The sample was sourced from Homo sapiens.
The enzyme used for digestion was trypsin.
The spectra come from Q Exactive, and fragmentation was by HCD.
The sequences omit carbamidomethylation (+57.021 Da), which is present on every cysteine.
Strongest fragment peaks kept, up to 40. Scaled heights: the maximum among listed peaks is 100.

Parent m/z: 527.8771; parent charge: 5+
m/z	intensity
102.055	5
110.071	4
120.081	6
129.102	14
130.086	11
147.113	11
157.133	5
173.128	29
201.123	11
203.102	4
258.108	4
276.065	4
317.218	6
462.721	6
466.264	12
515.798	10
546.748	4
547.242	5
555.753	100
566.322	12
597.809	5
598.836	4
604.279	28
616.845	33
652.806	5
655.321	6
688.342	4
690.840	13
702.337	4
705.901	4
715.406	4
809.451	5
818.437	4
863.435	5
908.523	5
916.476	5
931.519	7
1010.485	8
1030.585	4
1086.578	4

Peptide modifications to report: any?
No, none to report.

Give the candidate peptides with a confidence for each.
  CDLHRLEEGPPVTTVLTREDGLK 99%

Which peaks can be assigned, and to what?
* 555.753 = b9^2
* 616.845 = y11^2
* 173.128 = internal VT-CO
* 604.279 = b10^2
* 129.102 = y1-H2O
* 466.264 = y8^2
* 566.322 = y10^2
* 130.086 = y1-NH3
* 147.113 = y1
* 201.123 = internal VT
* 515.798 = y9^2
* 931.519 = y8
* 462.721 = b7^2
* 317.218 = y3
* 547.242 = b9-NH3^2
* 102.055 = imm(E)
* 652.806 = b11^2
* 818.437 = y7
* 203.102 = internal TT
* 705.901 = y13-H2O^2
* 546.748 = b9-H2O^2
* 276.065 = b2
* 1030.585 = y9
* 702.337 = b12^2
* 110.071 = imm(H)

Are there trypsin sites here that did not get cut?
2 skipped, after R5 and R18.

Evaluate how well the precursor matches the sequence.
The theoretical m/z is 527.8760, which gives an error of +2.1 ppm.

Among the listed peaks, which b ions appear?
b2, b7, b9, b10, b11 and b12.